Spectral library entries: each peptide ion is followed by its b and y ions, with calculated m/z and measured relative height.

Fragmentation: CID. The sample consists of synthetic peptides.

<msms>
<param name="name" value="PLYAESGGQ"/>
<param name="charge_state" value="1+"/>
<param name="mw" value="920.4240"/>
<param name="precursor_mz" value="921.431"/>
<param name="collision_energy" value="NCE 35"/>
<x>574.287 775.362 661.319 711.294 548.231 718.341 445.245 374.207 477.194 348.151 824.378</x>
<intensity>100 95 66 66 44 39 26 23 19 12 6</intensity>
<ion>"b(5)+" "b(8)+" "b(6)+" "y(7)+" "y(6)+" "b(7)+" "b(4)+" "b(3)+" "y(5)+" "y(4)+" "y(8)+"</ion>
</msms>

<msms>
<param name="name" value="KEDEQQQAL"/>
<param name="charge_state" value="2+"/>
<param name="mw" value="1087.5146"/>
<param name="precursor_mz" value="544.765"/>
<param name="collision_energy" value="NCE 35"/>
<x>479.217 886.390 758.332 203.139 630.273 443.699 957.427 459.256 502.214 331.198 587.315 373.172 831.384 258.145 379.669 716.357 251.611</x>
<intensity>100 48 19 18 17 16 13 11 11 8 7 4 3 2 2 2 1</intensity>
<ion>"b(8)++" "b(7)+" "b(6)+" "y(2)+" "b(5)+" "b(7)++" "b(8)+" "y(4)+" "b(4)+" "y(3)+" "y(5)+" "b(3)+" "y(7)+" "b(2)+" "b(6)++" "y(6)+" "b(4)++"</ion>
</msms>

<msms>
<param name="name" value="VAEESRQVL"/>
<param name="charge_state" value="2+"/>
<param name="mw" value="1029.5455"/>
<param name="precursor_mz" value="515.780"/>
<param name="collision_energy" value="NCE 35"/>
<x>450.233 400.698 800.390 860.447 430.727 899.458 731.405 602.362 171.113 429.198 231.170 300.155 672.331 466.246 931.484 359.229</x>
<intensity>100 31 28 16 13 12 11 10 7 6 5 4 4 3 2 1</intensity>
<ion>"b(8)++" "b(7)++" "b(7)+" "y(7)+" "y(7)++" "b(8)+" "y(6)+" "y(5)+" "b(2)+" "b(4)+" "y(2)+" "b(3)+" "b(6)+" "y(8)++" "y(8)+" "y(3)+"</ion>
</msms>

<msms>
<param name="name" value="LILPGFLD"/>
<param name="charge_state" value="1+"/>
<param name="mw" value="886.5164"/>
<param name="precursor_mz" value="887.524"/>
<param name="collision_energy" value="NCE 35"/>
<x>548.271 661.356 754.486 641.402</x>
<intensity>100 26 19 16</intensity>
<ion>"y(5)+" "y(6)+" "b(7)+" "b(6)+"</ion>
</msms>

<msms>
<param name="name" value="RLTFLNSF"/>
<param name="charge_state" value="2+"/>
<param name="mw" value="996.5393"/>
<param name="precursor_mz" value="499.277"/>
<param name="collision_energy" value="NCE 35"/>
<x>416.737 166.086 253.118 832.468 745.436 373.221 728.361 480.245 316.200 367.161 371.240 518.309</x>
<intensity>100 39 30 29 22 15 15 3 2 2 2 2</intensity>
<ion>"b(7)++" "y(1)+" "y(2)+" "b(7)+" "b(6)+" "b(6)++" "y(6)+" "y(4)+" "b(5)++" "y(3)+" "b(3)+" "b(4)+"</ion>
</msms>

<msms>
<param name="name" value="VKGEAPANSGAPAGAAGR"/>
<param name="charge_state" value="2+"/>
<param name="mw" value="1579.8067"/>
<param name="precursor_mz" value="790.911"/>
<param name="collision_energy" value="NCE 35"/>
<x>1096.549 599.326 1353.651 727.385 1167.587 741.376 548.778 982.495 485.272 814.417 928.460 414.235 767.405 670.363 584.297 854.437 653.362 999.497 1150.585 431.236 677.329 1079.548 1278.644 1296.629 285.192 303.178 582.325 911.458 1207.607 1349.681 1406.702 228.171 540.278 648.818 675.344 703.855</x>
<intensity>100 35 23 20 20 19 18 17 15 15 15 14 9 7 6 6 5 5 5 4 4 4 3 3 2 2 2 2 2 2 2 1 1 1 1 1</intensity>
<ion>"y(13)+" "y(7)+" "y(16)+" "y(9)+" "y(14)+" "y(17)++" "y(13)++" "b(11)+" "b(5)+" "y(10)+" "y(11)+" "b(4)+" "b(8)+" "y(8)+" "y(14)++" "b(9)+" "b(7)+" "y(12)+" "b(13)+" "y(5)+" "y(16)++" "b(12)+" "b(15)+" "y(15)+" "b(3)+" "y(3)+" "b(6)+" "b(10)+" "b(14)+" "b(16)+" "b(17)+" "b(2)+" "b(12)++" "y(15)++" "b(16)++" "b(17)++"</ion>
</msms>

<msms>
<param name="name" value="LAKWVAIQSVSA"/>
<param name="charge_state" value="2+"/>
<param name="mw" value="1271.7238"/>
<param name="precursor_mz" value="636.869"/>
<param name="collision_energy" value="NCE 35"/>
<x>782.492 491.246 598.371 910.551 548.829 1096.651 604.330 669.408 499.303 675.367 592.345 997.583 363.187 960.515 313.223 774.436 544.809 580.327 455.779 1088.610 276.155 391.750</x>
<intensity>100 63 59 32 23 23 22 22 21 17 13 9 7 7 6 5 4 4 3 3 2 1</intensity>
<ion>"b(7)+" "y(5)+" "b(5)+" "b(8)+" "b(10)++" "b(10)+" "y(6)+" "b(6)+" "b(4)+" "y(7)+" "b(11)++" "b(9)+" "y(4)+" "y(9)+" "b(3)+" "y(8)+" "y(10)++" "y(11)++" "b(8)++" "y(10)+" "y(3)+" "b(7)++"</ion>
</msms>

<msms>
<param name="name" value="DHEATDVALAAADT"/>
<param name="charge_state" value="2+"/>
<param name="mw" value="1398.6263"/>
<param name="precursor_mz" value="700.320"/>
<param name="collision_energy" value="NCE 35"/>
<x>632.325 547.759 1023.474 952.437 512.241 640.791 583.278 1094.511 839.353 768.316 669.247 1165.548 448.204 561.288 377.167 476.722 642.807 235.092 384.662 306.130 554.221 382.136 253.093 453.173 420.180 846.420 1147.548</x>
<intensity>100 88 56 52 48 38 37 31 24 20 19 15 14 12 10 9 6 5 5 4 4 3 2 2 1 1 1</intensity>
<ion>"y(7)+" "b(11)++" "b(10)+" "b(9)+" "b(10)++" "b(13)++" "b(12)++" "b(11)+" "b(8)+" "b(7)+" "b(6)+" "b(12)+" "y(5)+" "y(6)+" "y(4)+" "b(9)++" "y(13)++" "y(2)+" "b(7)++" "y(3)+" "b(5)+" "b(3)+" "b(2)+" "b(4)+" "b(8)++" "y(9)+" "y(12)+"</ion>
</msms>

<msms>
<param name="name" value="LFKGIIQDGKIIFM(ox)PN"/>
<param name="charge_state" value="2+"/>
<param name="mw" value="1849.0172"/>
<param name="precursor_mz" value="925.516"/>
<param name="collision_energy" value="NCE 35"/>
<x>810.963 1326.814 1620.918 1473.883 672.444 795.440 1291.672 559.360 915.530 1213.730 800.503 935.502 859.489 1461.777 737.445 1050.529 1178.587 1100.646 868.974 377.149 446.276 524.217 637.301 663.911 750.385 389.255 525.768 878.480 972.551 1404.755 731.392 1589.872</x>
<intensity>100 40 36 32 22 20 20 18 16 16 13 13 12 12 11 11 11 10 8 6 4 4 4 4 4 2 2 2 2 2 1 1</intensity>
<ion>"b(14)++" "b(12)+" "b(14)+" "b(13)+" "b(6)+" "y(14)++" "y(11)+" "b(5)+" "b(8)+" "b(11)+" "b(7)+" "y(8)+" "b(15)++" "y(13)+" "b(13)++" "y(9)+" "y(10)+" "b(10)+" "y(15)++" "y(3)+" "b(4)+" "y(4)+" "y(5)+" "b(12)++" "y(6)+" "b(3)+" "y(9)++" "y(7)+" "b(9)+" "y(12)+" "y(13)++" "y(14)+"</ion>
</msms>

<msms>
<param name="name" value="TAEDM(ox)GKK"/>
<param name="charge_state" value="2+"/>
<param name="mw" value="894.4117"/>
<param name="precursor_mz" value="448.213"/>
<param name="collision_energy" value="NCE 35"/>
<x>723.334 417.162 749.313 479.265 173.092 594.292 362.171 621.218 147.113 397.689 302.135 794.371 375.160 297.649 332.229 564.197 275.208</x>
<intensity>100 97 61 51 42 36 32 20 17 17 12 12 10 8 3 3 2</intensity>
<ion>"y(6)+" "b(4)+" "b(7)+" "y(4)+" "b(2)+" "y(5)+" "y(6)++" "b(6)+" "y(1)+" "y(7)++" "b(3)+" "y(7)+" "b(7)++" "y(5)++" "y(3)+" "b(5)+" "y(2)+"</ion>
</msms>

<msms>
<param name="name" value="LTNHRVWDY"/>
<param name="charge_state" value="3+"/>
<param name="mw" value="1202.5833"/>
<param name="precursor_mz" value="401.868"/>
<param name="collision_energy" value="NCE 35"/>
<x>511.762 182.081 545.757 454.248 297.108 495.233 361.209</x>
<intensity>100 11 7 4 2 2 1</intensity>
<ion>"b(8)++" "y(1)+" "y(8)++" "b(7)++" "y(2)+" "y(7)++" "b(6)++"</ion>
</msms>

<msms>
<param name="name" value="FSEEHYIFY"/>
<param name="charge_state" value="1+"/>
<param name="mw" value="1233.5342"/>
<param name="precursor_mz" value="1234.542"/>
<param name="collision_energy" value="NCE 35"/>
<x>906.399 1053.468 793.315 630.252 742.356 871.398 1000.441</x>
<intensity>100 91 60 11 5 3 2</intensity>
<ion>"b(7)+" "b(8)+" "b(6)+" "b(5)+" "y(5)+" "y(6)+" "y(7)+"</ion>
</msms>

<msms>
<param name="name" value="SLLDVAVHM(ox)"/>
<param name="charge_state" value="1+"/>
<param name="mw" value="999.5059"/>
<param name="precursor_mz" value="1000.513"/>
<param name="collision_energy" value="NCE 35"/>
<x>835.467 698.408 303.112 572.286 599.340 473.218 402.181 687.313 800.397 528.303 429.234</x>
<intensity>100 24 17 16 15 13 10 7 5 3 2</intensity>
<ion>"b(8)+" "b(7)+" "y(2)+" "y(5)+" "b(6)+" "y(4)+" "y(3)+" "y(6)+" "y(7)+" "b(5)+" "b(4)+"</ion>
</msms>